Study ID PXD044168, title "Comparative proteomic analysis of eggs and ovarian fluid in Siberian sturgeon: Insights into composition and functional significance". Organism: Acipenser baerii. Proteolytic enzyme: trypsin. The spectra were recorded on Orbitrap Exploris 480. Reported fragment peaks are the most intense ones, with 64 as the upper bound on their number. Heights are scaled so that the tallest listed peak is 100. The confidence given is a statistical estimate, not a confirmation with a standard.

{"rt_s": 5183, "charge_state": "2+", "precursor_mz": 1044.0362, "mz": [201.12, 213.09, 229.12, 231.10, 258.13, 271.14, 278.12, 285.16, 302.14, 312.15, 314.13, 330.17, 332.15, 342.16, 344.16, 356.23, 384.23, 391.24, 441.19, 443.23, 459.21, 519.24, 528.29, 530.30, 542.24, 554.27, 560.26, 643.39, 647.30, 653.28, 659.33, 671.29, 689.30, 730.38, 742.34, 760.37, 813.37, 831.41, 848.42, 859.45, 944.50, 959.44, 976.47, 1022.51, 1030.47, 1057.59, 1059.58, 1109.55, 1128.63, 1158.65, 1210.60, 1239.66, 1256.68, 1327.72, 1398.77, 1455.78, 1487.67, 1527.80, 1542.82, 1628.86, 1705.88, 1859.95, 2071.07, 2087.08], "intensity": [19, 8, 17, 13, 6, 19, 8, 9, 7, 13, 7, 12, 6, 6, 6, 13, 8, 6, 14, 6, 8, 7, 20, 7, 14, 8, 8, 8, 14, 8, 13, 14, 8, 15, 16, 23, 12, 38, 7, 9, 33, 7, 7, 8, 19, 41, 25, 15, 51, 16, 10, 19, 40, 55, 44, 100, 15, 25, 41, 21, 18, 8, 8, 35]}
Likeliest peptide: DITETEAAQALLTAMHLMK
How sure: 90%
Mods: none | Calculated mass: 2086.0439 Da | Share of listed intensity explained: 59% | Cleavages seen: 15 of 18 | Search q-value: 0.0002 | Precursor neutral mass: 2086.058 Da | Stretches of unproven order: D1-I2, L17-K19
Annotated peaks: 201.12 is a2, 213.09 is internal TE-H2O, 229.12 is b2, 231.10 is internal TE, 271.14 is internal AAQ, 312.15 is b3-H2O, 314.13 is internal TET-H2O, 330.17 is b3, 332.15 is internal TET, 384.23 is internal AQAL, 391.24 is y3, 441.19 is b4-H2O, 459.21 is b4, 528.29 is y4, 542.24 is b5-H2O, 560.26 is b5, 659.33 is y5, 671.29 is b6-H2O, 689.30 is b6, 730.38 is y6, 742.34 is b7-H2O, 813.37 is b8-H2O, 831.41 is y7, 944.50 is y8, 959.44 is b9, 1030.47 is b10, 1057.59 is y9, 1128.63 is y10, 1239.66 is y11-NH3, 1256.68 is y11, 1327.72 is y12, 1398.77 is y13, 1527.80 is y14, 1628.86 is y15